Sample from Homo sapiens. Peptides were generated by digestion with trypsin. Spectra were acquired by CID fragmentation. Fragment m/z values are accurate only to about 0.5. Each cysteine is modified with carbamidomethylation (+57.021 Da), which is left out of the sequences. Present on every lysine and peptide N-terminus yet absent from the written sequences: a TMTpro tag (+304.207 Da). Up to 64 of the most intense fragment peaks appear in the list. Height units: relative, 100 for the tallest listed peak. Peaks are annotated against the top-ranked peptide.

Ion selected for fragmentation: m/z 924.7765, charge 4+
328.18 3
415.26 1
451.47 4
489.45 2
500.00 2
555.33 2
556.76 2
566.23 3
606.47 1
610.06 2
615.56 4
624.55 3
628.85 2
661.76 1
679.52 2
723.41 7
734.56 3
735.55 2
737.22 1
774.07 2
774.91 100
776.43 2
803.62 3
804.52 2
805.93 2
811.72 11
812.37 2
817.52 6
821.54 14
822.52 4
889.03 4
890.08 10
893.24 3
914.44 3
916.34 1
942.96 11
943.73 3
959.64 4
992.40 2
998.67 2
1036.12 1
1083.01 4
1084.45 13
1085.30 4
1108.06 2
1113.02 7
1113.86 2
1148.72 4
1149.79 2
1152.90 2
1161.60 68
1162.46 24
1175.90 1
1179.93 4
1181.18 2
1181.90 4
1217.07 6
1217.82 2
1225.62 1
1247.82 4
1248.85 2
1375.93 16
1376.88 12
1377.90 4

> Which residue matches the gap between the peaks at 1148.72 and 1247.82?
The gap comes to 99.10. The residue that fits is valine (V), residue mass 99.07.

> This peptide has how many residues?
The peptide is 25 residues long.

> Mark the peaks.
451.47 = y1 | 489.45 = b2 | 500.00 = y3^2+ | 615.56 = b4-18 | 734.56 = b5 | 735.55 = b5 isotope | 774.91 = y14^3+ | 803.62 = b6-18 | 804.52 = b6-18 isotope | 821.54 = b6 | 822.52 = b6 isotope | 942.96 = y9^2+ | 1084.45 = y12^2+ | 1113.02 = y13^2+ | 1148.72 = b9 | 1149.79 = b9 isotope | 1161.60 = y14^2+ | 1247.82 = b10 | 1248.85 = b10 isotope | 1375.93 = b11 | 1376.88 = b11 isotope

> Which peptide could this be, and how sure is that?
ALSGTSPDDVQPGPSVGPPSKDKDK
Posterior probability: 99%
Alternative assignments: n/a

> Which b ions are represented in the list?
b2, b5, b6, b9, b10 and b11.

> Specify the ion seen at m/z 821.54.
The peak at m/z 821.54 belongs to b6, i.e. the first 6 residues (ALSGTS), charge 1+.

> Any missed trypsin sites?
The sequence shows 2: after K21 and K23.

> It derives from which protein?
Nitric oxide synthase-interacting protein (NOSIP, Q9Y314), residues 133 to 157.